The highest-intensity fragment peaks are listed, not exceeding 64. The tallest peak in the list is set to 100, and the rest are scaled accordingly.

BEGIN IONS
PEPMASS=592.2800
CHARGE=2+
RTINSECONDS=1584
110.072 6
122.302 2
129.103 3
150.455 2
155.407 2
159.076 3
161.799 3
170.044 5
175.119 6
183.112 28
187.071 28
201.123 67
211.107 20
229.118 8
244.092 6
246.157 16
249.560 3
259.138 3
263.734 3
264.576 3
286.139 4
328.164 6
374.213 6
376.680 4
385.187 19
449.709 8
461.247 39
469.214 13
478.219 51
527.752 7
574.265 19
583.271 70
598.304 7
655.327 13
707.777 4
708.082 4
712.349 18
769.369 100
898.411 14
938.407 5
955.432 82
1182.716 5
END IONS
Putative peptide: EVGEGGGHSQAR
P(correct): 90%
Chemical formula: C46H74N18O19
Share of listed intensity explained: 86%
Cleavages seen: 11 of 11
Stretches of unproven order: none
Fragment ions: H immonium 110.072; GE-CO internal 159.076; y1 175.119; GE internal 187.071; a2 201.123; b2-H2O 211.107; b2 229.118; GEG internal 244.092; y2 246.157; b3 286.139; y6^2 328.164; y3 374.213; y8^2 385.187; y9^2 449.709; y4 461.247; y10-H2O^2 469.214; y10^2 478.219; y11^2 527.752; p-H2O^2 583.271; y5 598.304; y6 655.327; y7 712.349; y8 769.369; y9 898.411; y10 955.432

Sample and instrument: Taxon: Homo sapiens. Fragmentation method: HCD.